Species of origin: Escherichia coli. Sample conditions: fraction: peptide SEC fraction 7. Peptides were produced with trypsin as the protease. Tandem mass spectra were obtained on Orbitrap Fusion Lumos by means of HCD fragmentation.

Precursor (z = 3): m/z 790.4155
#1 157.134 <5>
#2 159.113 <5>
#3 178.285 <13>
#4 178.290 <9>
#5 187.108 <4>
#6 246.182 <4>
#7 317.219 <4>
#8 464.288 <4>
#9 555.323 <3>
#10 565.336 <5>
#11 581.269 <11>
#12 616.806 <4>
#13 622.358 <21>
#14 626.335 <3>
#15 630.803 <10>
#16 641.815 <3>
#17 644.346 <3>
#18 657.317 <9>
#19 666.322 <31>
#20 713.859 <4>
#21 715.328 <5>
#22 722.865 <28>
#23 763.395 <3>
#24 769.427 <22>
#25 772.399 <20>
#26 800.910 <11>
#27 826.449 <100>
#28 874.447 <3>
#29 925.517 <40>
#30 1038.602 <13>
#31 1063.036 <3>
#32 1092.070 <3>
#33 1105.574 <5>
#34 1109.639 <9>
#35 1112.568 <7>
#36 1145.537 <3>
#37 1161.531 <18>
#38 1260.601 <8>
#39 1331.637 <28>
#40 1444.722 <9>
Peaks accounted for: y2 (246.182), y3 (317.219), y3^2 (159.113), y4 (464.288), y5 (565.336), y6 (622.358), y7 (769.427), y8 (826.449), y9 (925.517), y10 (1038.602), y11 (1109.639), y11^2 (555.323), y21^2 (1092.070), b2 (187.108), b8 (874.447), b11 (1161.531), b11^2 (581.269), b12 (1260.601), b12^2 (630.803), b13 (1331.637), b13^2 (666.322), b14 (1444.722), b14^2 (722.865), b15^2 (772.399), b16^2 (800.910), b13-H2O^2 (657.317), b14-H2O^2 (713.859), b15-H2O^2 (763.395)
Shortlist:
* SVTESLKEGDDVALVGFGTFAVK: firm, 99%
Formula: C106H169N25O36
Monoisotopic mass: 2368.2162 Da
Error: +3.6 ppm
Backbone bonds with an ion: 13 of 22
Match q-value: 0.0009
Protein: DNA-binding protein HU-beta (hupB, P0ACF6)
Organism: Escherichia coli
Precursor neutral mass: 2368.225 Da
Specificity: one end was not made by the enzyme
Residues whose order the peaks leave open: S1-V2, T3-E8, G9-D11, V22-K23